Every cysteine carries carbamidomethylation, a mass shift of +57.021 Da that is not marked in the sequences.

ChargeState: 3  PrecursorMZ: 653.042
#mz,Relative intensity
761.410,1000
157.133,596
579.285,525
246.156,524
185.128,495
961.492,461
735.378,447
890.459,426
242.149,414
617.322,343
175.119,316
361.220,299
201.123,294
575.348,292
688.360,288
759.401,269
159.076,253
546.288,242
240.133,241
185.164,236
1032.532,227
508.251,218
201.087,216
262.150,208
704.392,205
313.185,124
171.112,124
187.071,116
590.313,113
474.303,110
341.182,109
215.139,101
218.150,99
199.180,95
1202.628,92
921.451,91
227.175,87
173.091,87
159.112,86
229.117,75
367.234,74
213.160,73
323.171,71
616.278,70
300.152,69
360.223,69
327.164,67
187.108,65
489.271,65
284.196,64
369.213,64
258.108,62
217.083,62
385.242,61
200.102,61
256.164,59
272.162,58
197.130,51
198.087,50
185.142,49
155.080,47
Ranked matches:
1. ASVSLILAGLAAEGETLVSR (strong)
Modifications: none
Formula: C85H149N23O29
Calculated mass: 1956.0892 Da
Explained intensity: 43%
Protein's organism: Ruegeria pomeroyi
Measured neutral mass: 1956.104 Da
Fragment matches:
159.08 → b2
175.12 → y1
240.13 → b3-H2O
242.15 → internal-LAG
256.16 → internal-LAA
258.11 → internal-AEG
262.15 → y2
313.19 → internal-AGLA
327.16 → b4-H2O
361.22 → y3
474.30 → y4
508.25 → y10-NH3++
575.35 → y5
704.39 → y6
761.41 → y7
890.46 → y8
961.49 → y9
1032.53 → y10
1202.63 → y12

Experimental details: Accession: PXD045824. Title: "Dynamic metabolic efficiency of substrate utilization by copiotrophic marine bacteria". The study's record names Alteromonas macleodii and Ruegeria pomeroyi DSS-3. Sample conditions: strain: DSS-3; material: cells; medium: acetate. Proteins were digested with trypsin. Mass spectrometer: Orbitrap Fusion.